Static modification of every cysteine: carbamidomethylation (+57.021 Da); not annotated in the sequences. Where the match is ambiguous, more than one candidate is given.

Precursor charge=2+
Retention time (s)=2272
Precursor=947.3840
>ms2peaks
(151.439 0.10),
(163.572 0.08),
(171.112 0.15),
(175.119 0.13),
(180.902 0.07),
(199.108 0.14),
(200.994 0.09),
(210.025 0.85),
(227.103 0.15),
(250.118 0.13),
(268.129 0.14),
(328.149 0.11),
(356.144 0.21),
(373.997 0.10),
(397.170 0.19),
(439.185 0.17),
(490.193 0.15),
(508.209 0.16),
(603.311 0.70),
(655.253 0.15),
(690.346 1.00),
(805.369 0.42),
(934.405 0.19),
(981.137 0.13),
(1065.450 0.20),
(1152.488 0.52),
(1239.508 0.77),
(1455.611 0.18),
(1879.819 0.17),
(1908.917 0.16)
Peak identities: internal-PT-28 171.11, y_1 175.12, internal-PT 199.11, internal-EP 227.10, internal-EPT 328.15, b_4 439.19, b_5-18 508.21, y_5 603.31, b_6 655.25, y_6 690.35, y_7 805.37, y_8 934.41, y_9 1065.45, y_10 1152.49, y_11 1239.51, y_13 1455.61
Peptide candidates:
  [Gln->pyro-Glu]-QEPTSESSMEDSPTTER 99%
Molecular formula: C74H116N20O36S; Theoretical neutral mass: 1892.7582 Da; Precursor mass error: -2.5 ppm; Intensity explained: 67%; Backbone bonds with an ion: 9 of 16; Taxon: Homo sapiens

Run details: Organism of origin: Homo sapiens. Enzyme used for proteolysis: trypsin. Fragmentation was carried out by HCD.